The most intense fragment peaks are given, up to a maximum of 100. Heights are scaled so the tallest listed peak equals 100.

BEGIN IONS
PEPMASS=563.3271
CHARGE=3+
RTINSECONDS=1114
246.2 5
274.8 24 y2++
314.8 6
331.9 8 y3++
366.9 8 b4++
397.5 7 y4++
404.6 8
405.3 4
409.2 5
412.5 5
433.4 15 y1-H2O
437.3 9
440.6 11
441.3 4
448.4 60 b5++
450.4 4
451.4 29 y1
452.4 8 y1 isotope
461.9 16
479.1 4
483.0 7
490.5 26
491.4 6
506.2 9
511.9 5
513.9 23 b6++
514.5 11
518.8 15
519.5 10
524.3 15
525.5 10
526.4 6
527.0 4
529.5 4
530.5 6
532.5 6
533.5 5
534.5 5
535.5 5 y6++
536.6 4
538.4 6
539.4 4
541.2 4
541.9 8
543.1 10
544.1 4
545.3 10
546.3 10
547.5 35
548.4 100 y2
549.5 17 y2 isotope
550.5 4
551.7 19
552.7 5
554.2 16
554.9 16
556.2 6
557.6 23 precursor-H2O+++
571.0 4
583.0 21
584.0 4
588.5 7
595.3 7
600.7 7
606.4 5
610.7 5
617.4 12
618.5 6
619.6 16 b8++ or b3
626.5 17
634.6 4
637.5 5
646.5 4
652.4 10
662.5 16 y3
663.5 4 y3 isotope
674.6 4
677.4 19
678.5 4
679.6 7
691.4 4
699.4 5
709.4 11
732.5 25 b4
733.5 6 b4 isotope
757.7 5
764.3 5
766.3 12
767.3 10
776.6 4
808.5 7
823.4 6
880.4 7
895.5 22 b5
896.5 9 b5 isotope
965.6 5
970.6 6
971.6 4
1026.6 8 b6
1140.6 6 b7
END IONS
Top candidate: (tmtpro)-VSQLYMNPK(tmtpro) (0.99)
Mods: a TMTpro tag on the N-terminus and a TMTpro tag on K9; Formula: C64[13C]14H128N14[15N]4O20S; Calculated mass: 1686.9624 Da; Matched intensity: 41%; Backbone bonds with an ion: 6 of 8; Source protein: Glycogen phosphorylase, liver form (PYGL, P06737); Location: 788-796; Organism: Homo sapiens

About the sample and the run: The sample is from Homo sapiens. Trypsin digestion with RapiGest, TMTpro 16plex labelling, C18 SPE, Accucore150 column 180 min gradient, Orbitrap Fusion Lumos, MS3 TMT with real-time search. Recorded for this sample: strain: HEK293T; material: cultured cells; extract: AHA-labelled newly synthesized proteins, streptavidin enrichment. Peptides were produced with trypsin as the protease. Run on Orbitrap Fusion Lumos, fragmented with CID. Fragment tolerance: 0.5 m/z.